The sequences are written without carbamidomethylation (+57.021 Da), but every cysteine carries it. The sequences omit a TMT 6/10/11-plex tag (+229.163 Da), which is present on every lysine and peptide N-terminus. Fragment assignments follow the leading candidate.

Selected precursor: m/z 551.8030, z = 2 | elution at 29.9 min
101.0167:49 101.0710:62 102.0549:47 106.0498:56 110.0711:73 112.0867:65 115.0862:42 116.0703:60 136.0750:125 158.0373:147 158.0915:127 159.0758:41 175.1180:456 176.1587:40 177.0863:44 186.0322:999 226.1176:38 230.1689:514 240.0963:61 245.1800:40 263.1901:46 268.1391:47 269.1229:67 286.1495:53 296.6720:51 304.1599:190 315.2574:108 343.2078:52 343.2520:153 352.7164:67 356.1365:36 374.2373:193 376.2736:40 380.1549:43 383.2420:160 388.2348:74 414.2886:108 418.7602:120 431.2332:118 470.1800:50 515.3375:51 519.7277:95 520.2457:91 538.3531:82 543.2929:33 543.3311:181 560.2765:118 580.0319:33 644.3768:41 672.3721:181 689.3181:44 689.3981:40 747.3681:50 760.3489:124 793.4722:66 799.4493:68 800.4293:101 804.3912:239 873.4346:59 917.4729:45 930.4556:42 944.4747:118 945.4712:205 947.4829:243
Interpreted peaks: 175.1180 = y1+ +R; 431.2332 = y3+ +QQ; 560.2765 = y4+ +E; 689.3181 = y5+ +E; 760.3489 = y6+ +A; 343.2520 = b1+ +L; 414.2886 = b2+ +A; 543.3311 = b3+ +E; 672.3721 = b4+ +E; 800.4293 = b5+ +Q; 158.0915 = y1-NH3+; 286.1495 = y2-NH3+; 315.2574 = a1+; 515.3375 = a3+; 644.3768 = a4+; 543.2929 = p-NH3++; 101.0710 = Q immonium; 102.0549 = E immonium; 112.0867 = R-NH3 immonium; 230.1689 = tag ion
Putative peptide: LAEEQQR (50%); or IAEEQQR (50%)

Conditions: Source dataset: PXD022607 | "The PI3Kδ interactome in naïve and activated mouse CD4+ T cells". Sample: Mus musculus. Experimental condition: material: CD4+ T cell blasts; extract: streptavidin affinity purification; mixed: p110δ-AviTag vs control pull-down, unstimulated vs TCR-stimulated. Protease used: trypsin. Fragmentation: HCD; instrument: Q Exactive Plus.